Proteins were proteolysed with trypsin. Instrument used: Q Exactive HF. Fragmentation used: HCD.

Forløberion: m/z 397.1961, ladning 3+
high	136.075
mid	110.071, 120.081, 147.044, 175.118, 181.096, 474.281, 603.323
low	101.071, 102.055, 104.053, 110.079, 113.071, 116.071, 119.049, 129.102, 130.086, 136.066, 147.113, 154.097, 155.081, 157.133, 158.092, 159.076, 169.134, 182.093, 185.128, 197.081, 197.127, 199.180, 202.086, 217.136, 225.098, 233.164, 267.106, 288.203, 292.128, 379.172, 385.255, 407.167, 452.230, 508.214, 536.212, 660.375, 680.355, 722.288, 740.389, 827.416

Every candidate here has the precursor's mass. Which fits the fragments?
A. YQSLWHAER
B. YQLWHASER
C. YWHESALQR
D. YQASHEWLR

The answer is D, YQASHEWLR. The matched b and y ions number 2 for A, 2 for B, 1 for C and 6 for D.

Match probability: 0.99
Peak annotations: 175.118 [y(1)] | 288.203 [y(2)] | 474.281 [y(3)] | 603.323 [y(4)] | 827.416 [y(6)] | 292.128 [b(2)] | 158.092 [y(1)-NH3] | 159.076 [internal AS] | 225.098 [internal SH] | 267.106 [internal HE] | 101.071 [imm. Q] | 102.055 [imm. E] | 110.071 [imm. H] | 136.075 [imm. Y]